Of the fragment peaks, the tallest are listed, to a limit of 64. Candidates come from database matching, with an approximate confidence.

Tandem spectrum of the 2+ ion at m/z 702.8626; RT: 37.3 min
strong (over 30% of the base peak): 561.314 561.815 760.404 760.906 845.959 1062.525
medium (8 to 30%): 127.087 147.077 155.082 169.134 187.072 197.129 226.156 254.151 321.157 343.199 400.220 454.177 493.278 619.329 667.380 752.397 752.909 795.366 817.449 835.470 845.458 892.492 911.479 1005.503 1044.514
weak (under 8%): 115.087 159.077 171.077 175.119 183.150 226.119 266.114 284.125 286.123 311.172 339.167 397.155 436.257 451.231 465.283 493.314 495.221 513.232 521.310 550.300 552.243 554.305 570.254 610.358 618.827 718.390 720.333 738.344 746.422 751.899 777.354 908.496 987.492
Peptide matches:
  GETGPAGPAGPIGPVGA	99%
PTMs: none; Mass error: +4.4 ppm; Explained intensity: 36%; Cleavages seen: 8 of 16; Peptide ends: one end was not made by the enzyme; Order not fixed by the main ion series: G1-E2, T3-A6, P8-A9, P11-I12, P14-V15, G16-A17
Peak assignments: y2 = 147.077 | y4 = 343.199 | y5 = 400.220 | y7 = 610.358 | y8 = 667.380 | y10 = 835.470 | y11 = 892.492 | b2 = 187.072 | b6 = 513.232 | b7 = 570.254 | b9 = 738.344 | b10 = 795.366 | b12 = 1005.503 | b13 = 1062.525 | b6-H2O = 495.221 | b7-H2O = 552.243 | b9-H2O = 720.333 | b10-H2O = 777.354 | b12-H2O = 987.492 | b13-H2O = 1044.514 | a2 = 159.077 | int GPA = 226.119 | int GPV = 254.151 | int GPVG = 311.172 | int PAGPI = 436.257 | int PAGPAG = 451.231 | int PAGPIG = 493.278 | int PIGPVG = 521.310

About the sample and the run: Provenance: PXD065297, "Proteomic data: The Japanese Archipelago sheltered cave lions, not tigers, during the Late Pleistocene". Recorded for this sample: organism: Panthera tigris; material: bone; setting: modern museum specimen; extract: ammonium bicarbonate extraction, trypsin digestion. The peptides come from proteins digested with trypsin. Setup: Orbitrap Exploris 480, HCD.